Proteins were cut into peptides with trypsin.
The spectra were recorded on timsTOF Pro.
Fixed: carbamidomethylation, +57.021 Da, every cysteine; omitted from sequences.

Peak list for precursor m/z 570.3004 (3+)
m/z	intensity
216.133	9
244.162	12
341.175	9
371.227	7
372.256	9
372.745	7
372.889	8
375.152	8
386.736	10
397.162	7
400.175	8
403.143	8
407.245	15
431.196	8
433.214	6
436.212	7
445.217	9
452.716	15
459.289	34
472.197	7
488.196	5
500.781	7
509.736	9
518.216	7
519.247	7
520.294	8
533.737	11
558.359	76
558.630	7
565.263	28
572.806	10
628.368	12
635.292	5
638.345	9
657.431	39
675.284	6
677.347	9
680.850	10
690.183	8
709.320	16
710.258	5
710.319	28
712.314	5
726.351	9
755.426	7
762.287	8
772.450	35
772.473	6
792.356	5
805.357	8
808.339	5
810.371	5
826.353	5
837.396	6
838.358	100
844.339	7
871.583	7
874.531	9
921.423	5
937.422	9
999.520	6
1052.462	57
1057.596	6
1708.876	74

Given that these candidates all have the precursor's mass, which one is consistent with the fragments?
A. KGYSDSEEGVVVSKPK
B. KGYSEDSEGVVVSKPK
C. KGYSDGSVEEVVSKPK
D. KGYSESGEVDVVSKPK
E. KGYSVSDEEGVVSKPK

Final answer: D, KGYSESGEVDVVSKPK. The matched b and y ions number 8 for A, 10 for B, 8 for C, 17 for D and 8 for E.

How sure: confident
Peak identities: SK internal 216.133, y2 244.162, y3 372.256, y7²⁺ 386.736, ESGE internal 403.143, b4 436.212, y4 459.289, y9²⁺ 500.781, b10-NH3²⁺ 518.216, y10-H2O²⁺ 520.294, y5 558.359, b5 565.263, y11²⁺ 572.806, y6 657.431, y13²⁺ 680.850, b7 709.320, y7-NH3 755.426, y7 772.450, b8 838.358, b9 937.422, b10 1052.462, y10 1057.596, precursor 1708.876